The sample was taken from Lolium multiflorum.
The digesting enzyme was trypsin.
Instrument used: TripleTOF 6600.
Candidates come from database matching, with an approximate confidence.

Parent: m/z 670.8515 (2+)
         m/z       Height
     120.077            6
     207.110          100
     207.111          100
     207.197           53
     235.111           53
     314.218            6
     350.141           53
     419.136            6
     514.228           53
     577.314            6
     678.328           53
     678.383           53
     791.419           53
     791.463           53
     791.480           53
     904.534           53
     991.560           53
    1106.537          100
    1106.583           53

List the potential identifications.
SFDSLLTSLTEK (confident, 99%)

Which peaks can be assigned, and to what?
a2 = 207.111, b2 = 235.111, b3 = 350.141, y5 = 577.314, y6 = 678.383, y7 = 791.463, y8 = 904.534, y9 = 991.560, y10 = 1106.583

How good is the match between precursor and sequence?
The theoretical value, m/z 670.8508, yields a relative error of +1.0 ppm.

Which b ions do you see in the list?
b2 and b3.